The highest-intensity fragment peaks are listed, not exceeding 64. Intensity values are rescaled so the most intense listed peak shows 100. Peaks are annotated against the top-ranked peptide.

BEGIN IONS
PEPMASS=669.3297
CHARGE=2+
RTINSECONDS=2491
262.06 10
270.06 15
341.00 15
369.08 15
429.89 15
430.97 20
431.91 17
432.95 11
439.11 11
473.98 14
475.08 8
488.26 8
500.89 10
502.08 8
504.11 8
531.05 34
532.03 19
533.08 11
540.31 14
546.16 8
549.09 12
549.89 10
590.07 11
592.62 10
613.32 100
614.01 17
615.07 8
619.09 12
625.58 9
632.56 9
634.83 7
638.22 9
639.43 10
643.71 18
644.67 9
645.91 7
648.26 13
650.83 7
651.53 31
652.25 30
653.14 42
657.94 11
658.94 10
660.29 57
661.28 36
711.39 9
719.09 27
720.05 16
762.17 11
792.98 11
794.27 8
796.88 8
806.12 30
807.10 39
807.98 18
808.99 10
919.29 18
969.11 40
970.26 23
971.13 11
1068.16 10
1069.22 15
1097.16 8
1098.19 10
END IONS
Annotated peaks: 262.06 = y2 +SR, 473.98 = y4 +PD, 531.05 = y5 +G, 719.09 = y7 +GM, 806.12 = y8 +S, 969.11 = y9 +Y, 1068.16 = y10 +V, 270.06 = b3 +IGV, 369.08 = b4 +V, 619.09 = b6 +YS, 807.10 = b8 +GM, 341.00 = a4, 504.11 = a5, 660.29 = precursor-H2O++, 720.05 = y7 M+1, 807.98 = b8 M+1, 970.26 = y9 M+1
Putative peptide: IGVVYSGMGPDSR [99%]
Molecular formula: C57H92N16O19S | Calculated monoisotopic mass: 1336.6445 Da | Error: +0.2 ppm | Share of listed intensity explained: 35% | Backbone bonds with an ion: 7 of 12 | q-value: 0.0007

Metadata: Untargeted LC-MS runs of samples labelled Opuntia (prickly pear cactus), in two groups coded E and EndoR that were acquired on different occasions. The enzyme used for digestion was trypsin. The peptide ions were fragmented by CID. Fragment masses are of low resolution, good to about 0.5 m/z.